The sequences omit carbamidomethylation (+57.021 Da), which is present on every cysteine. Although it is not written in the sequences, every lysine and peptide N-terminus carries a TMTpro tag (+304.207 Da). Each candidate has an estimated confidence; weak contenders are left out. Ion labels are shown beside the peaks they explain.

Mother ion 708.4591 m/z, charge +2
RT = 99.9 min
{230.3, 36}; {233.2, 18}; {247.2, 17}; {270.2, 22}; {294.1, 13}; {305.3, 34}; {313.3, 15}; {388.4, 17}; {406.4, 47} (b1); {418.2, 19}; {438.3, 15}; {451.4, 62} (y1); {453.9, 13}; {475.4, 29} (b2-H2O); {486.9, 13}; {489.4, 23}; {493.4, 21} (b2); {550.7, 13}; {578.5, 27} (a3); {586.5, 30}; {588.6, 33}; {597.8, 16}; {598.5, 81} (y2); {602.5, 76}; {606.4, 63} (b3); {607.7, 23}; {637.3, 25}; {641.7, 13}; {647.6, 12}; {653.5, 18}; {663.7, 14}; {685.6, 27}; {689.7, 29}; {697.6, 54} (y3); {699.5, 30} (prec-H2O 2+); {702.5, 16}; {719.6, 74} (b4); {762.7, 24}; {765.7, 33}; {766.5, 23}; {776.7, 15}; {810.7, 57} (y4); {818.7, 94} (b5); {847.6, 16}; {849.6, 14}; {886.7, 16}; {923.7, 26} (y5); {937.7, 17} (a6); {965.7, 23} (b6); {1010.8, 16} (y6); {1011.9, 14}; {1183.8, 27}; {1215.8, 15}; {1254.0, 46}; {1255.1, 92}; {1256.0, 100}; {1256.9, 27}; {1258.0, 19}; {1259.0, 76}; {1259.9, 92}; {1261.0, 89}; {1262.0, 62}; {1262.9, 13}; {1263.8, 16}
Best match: TSILVFK, probability 99%
Elemental formula: C55[13C]14H116N10[15N]4O16
Calculated monoisotopic mass: 1414.9045 Da
Explained intensity: 33%
Bond coverage: 6 of 6
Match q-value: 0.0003
Source protein: Serine/threonine-protein kinase RIO1 (RIOK1, Q9BRS2)
Location: 212-218
Taxon: Homo sapiens
Observed mass: 1414.904 Da
Order taken from the database: none

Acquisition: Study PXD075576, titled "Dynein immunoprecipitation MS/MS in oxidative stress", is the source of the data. The analysed material came from Homo sapiens. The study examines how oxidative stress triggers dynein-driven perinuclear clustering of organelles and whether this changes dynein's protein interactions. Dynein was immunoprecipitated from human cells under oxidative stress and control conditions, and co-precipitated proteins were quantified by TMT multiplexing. The peptides result from digestion with trypsin. Setup: Orbitrap Eclipse, HCD. The fragment scans are low resolution (about ±0.5 m/z).